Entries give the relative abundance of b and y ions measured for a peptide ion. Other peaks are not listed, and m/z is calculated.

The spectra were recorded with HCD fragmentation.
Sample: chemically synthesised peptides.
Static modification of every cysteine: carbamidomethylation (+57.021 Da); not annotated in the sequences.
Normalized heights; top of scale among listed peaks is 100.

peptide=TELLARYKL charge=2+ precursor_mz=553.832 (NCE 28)
132.102 7 y1
231.098 100 b2
260.197 4 y2
344.182 40 b3
382.245 4 y6(2+)
423.260 2 y3
438.787 28 y7(2+)
457.266 6 b4
488.285 11 b8(2+)
503.308 12 y8(2+)
579.361 8 y4
650.398 54 y5
684.404 10 b6
763.482 70 y6
847.467 9 b7
876.567 92 y7
975.562 8 b8
1005.609 4 y8

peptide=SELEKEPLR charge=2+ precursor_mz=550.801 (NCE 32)
175.119 24 y1
217.082 100 b2
288.203 3 y2
321.700 15 y5(2+)
330.166 29 b3
385.256 68 y3
386.222 6 y6(2+)
442.764 80 y7(2+)
459.209 10 b4
507.285 15 y8(2+)
514.298 61 y4
587.304 1 b5
642.393 94 y5
716.346 13 b6
771.436 84 y6
884.520 56 y7
926.483 3 b8

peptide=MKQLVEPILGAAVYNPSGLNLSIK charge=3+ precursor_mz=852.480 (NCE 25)
147.113 4 y1
260.143 2 b2
260.197 2 y2
347.229 8 y3
388.201 2 b3
460.313 2 y4
464.777 29 y9(2+)
501.285 4 b4
521.798 10 y10(2+)
555.323 8 b10(2+)
574.356 6 y5
590.842 20 b11(2+)
600.354 14 b5
603.330 4 y11(2+)
626.360 37 b12(2+)
652.864 4 y12(2+)
675.894 18 b13(2+)
729.396 16 b6
744.461 6 y7
752.412 2 y15(2+)
757.426 6 b14(2+)
814.447 14 b15(2+)
831.493 8 y8
914.022 4 y18(2+)
928.546 100 y9
939.533 8 b8
1042.589 41 y10
1052.617 8 b9
1109.639 4 b10
1180.676 6 b11
1205.652 41 y11
1251.713 16 b12
1304.721 8 y12
1350.781 12 b13
1375.758 4 y13
1503.817 2 y15
1513.845 4 b14
1627.888 4 b15

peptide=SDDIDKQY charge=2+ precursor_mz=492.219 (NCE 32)
182.081 62 y1
203.066 94 b2
310.140 25 y2
318.093 100 b3
431.177 8 b4
438.235 21 y3
546.204 5 b5
553.262 44 y4
666.346 17 y5
781.373 26 y6
802.358 23 b7

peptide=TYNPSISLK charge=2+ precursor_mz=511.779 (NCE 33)
147.113 39 y1
260.197 11 y2
265.118 34 b2
322.703 6 y6(2+)
347.229 24 y3
379.161 3 b3
460.313 8 y4
547.345 8 y5
644.398 100 y6
758.441 87 y7
921.504 4 y8

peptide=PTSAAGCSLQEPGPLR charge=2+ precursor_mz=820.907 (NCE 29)
175.119 10 y1
199.108 24 b2
286.140 18 b3
357.177 25 b4
385.256 5 y3
428.214 19 b5
442.277 6 y4
485.235 4 b6
539.330 100 y5
607.303 2 y11(2+)
642.822 3 y12(2+)
645.266 6 b7
668.373 28 y6
721.856 4 y14(2+)
732.298 3 b8
772.380 3 y15(2+)
796.431 30 y7
845.382 3 b9
909.515 17 y8
973.441 6 b10
996.547 35 y9
1102.483 15 b11
1156.578 22 y10
1213.599 76 y11
1284.636 43 y12
1355.674 14 y13
1442.706 22 y14
1543.753 6 y15

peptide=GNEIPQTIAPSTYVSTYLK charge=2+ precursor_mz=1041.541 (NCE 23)
172.072 2 b2
301.114 21 b3
414.198 17 b4
611.340 2 y5
639.310 2 b6
740.357 3 b7
834.946 100 y15(2+)
853.441 12 b8
891.488 4 y16(2+)
924.479 8 b9
1158.604 20 y10
1229.641 23 y11
1342.725 5 y12
1443.773 3 y13
1668.884 14 y15

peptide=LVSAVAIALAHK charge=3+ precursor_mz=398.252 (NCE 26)
147.113 13 y1
213.160 72 b2
234.650 6 y4(2+)
270.169 15 y5(2+)
284.172 46 y2
300.192 5 b3
326.711 21 y6(2+)
355.209 40 y3
362.229 22 y7(2+)
371.229 11 b4
411.763 65 y8(2+)
447.282 17 y9(2+)
468.293 41 y4
470.297 9 b5
490.798 92 y10(2+)
539.330 100 y5
540.332 44 y11(2+)
541.334 15 b6
652.414 54 y6
654.419 3 b7
723.451 86 y7
725.456 4 b8
822.520 23 y8
893.557 5 y9
980.589 3 y10

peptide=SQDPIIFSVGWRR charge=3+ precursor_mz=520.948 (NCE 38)
175.119 17 y1
216.098 23 b2
331.125 7 b3
380.714 3 y6(2+)
454.248 12 y7(2+)
510.791 22 y8(2+)
517.299 2 y3
567.333 14 y9(2+)
574.321 3 y4
615.859 100 y10(2+)
673.372 13 y11(2+)
760.421 3 y6
907.490 5 y7
1020.574 4 y8

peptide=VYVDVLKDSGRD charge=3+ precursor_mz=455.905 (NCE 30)
263.139 23 b2
339.164 9 y6(2+)
347.167 2 y3
395.706 14 y7(2+)
434.199 25 y4
445.241 28 y8(2+)
477.234 8 b4
502.754 49 y9(2+)
549.226 43 y5
552.288 100 y10(2+)
576.303 3 b5
633.820 90 y11(2+)
677.321 46 y6
790.405 33 y7
889.474 9 y8
1004.501 20 y9